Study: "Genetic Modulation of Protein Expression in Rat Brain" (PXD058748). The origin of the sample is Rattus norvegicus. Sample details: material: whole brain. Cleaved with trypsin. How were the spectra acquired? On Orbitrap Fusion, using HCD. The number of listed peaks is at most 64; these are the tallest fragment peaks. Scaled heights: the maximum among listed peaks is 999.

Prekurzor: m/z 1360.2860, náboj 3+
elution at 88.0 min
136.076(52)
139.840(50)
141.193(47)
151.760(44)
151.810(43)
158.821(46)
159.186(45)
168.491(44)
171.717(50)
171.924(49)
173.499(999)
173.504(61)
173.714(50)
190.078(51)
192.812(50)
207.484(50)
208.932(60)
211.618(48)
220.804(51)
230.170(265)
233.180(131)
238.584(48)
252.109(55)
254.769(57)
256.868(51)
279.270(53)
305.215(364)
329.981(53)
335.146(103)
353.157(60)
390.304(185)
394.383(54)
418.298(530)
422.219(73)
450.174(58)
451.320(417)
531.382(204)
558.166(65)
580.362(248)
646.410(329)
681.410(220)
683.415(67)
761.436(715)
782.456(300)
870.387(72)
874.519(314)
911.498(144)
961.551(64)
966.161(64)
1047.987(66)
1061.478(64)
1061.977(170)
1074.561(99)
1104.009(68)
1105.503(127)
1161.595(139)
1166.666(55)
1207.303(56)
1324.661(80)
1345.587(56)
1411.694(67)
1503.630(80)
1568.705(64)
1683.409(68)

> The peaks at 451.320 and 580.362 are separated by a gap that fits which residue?
That is a gap of 129.042, so it matches glutamate (E) (residue mass 129.043).

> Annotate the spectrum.
mz,ion
451.320,y1 +K(tmtpro)
580.362,y2 +E
681.410,y3 +T
782.456,y4 +T
911.498,y5 +E
1074.561,y6 +Y
1161.595,y7 +S
1324.661,y8 +Y
1411.694,y9 +S
1047.987,y15++
418.298,b1 +(tmtpro)-L
531.382,b2 +L
646.410,b3 +D
761.436,b4 +D
874.519,b5 +I
961.551,b6 +S
1061.478,b17++
390.304,a1
252.109,int. GGH
353.157,int. GGHT
136.076,immonium Y
305.215,cleaved tag

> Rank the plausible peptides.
{"(tmtpro)-LLDDISNGYDDTEDGGHTLGDC(cam)SYSYETTEK(tmtpro)": "99%"}

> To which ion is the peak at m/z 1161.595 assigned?
You are looking at y7 at m/z 1161.595, which corresponds to the last 7 residues (SYETTEK), charge 1+.